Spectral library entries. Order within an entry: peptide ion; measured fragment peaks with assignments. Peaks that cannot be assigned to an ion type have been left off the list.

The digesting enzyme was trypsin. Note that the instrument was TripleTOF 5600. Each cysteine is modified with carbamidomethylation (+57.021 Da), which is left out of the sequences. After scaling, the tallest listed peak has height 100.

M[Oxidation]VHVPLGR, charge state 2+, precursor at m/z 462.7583
175.1179 8 y1 / 215.1148 10 y2-NH3 / 219.1189 26 a2 / 268.1649 10 PLG internal / 320.1732 10 b3-CH4SO / 328.1945 8 y3-NH3 / 339.7043 19 y6^2 / 384.1693 21 b3 / 425.2543 31 y4-NH3 / 442.2791 100 y4 /
483.2363 12 b4 / 541.3457 50 y5 / 678.4054 44 y6 / 777.4614 5 y7
Match probability: 99%

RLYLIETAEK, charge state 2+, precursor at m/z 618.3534
130.0850 30 y1-NH3 / 147.1126 58 y1 / 258.1403 39 y2-H2O / 416.2309 20 b3-NH3 / 433.2675 24 b3 / 448.2398 44 y4 / 518.3452 37 a4 / 529.3069 31 b4-NH3 / 546.3466 79 b4 / 577.2797 24 y5 /
631.4307 58 a5 / 642.4003 28 b5-NH3 / 659.4354 55 b5 / 760.4790 51 a6 / 771.4528 30 b6-NH3 / 788.4771 65 b6 / 871.5158 48 b7-H2O / 889.5195 48 b7 / 960.5770 48 b8 / 1061.5836 34 y9-H2O /
1089.6047 100 b9
Match probability: 99%